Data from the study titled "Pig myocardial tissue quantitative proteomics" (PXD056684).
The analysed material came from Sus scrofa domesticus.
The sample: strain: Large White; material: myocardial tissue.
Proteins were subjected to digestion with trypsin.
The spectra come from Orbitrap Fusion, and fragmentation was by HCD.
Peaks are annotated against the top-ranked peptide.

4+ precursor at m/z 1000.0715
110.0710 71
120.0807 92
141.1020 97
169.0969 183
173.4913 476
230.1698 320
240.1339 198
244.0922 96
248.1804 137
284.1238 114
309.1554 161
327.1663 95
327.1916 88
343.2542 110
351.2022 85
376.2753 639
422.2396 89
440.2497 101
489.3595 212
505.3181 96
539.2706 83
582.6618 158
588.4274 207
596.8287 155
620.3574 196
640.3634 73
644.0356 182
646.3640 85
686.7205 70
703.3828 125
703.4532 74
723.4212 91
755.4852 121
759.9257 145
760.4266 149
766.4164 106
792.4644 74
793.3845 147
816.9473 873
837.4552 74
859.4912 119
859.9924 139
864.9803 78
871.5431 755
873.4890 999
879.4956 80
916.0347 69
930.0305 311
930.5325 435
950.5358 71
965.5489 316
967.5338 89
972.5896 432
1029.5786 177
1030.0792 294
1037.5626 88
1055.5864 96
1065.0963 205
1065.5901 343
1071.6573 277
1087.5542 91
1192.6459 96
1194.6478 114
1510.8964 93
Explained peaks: H immonium at 110.0710; internal PA-CO at 141.1020; internal PA at 169.0969; intact tag at 230.1698; internal PAA at 240.1339; internal EN at 244.0922; internal PAD at 284.1238; internal PAAS at 327.1663; b1 at 343.2542; y1 at 376.2753; internal PAASL at 440.2497; y2 at 489.3595; y3 at 588.4274; b9²⁺ at 596.8287; b10²⁺ at 646.3640; b12²⁺ at 703.3828; y4 at 703.4532; b5 at 755.4852; b13²⁺ at 759.9257; b13²⁺ 13C at 760.4266; b14²⁺ at 816.9473; b15-NH3²⁺ at 864.9803; y6 at 871.5431; b15²⁺ at 873.4890; b16²⁺ at 930.0305; b16²⁺ 13C at 930.5325; b17²⁺ at 965.5489; y7 at 972.5896; b19²⁺ at 1029.5786; b19²⁺ 13C at 1030.0792; b8 at 1055.5864; b20²⁺ at 1065.0963; b20²⁺ 13C at 1065.5901; y8 at 1071.6573; b9 at 1192.6459; b23²⁺ at 1194.6478; y13 at 1510.8964
Rank 1: [TMT6plex]-LLLADENGHVGGLNLLAAGAMAGVPAASLVTPADVIK[TMT6plex]
Confidence: almost certain
Molecular formula: C173[13C]8H304N44[15N]2O52S; Cleavages seen: 22 of 36; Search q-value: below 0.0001; From protein: Solute carrier family 25 member 12 (SLC25A12, A0A8D1PGY1); Protein positions: 549-585; Species: Sus scrofa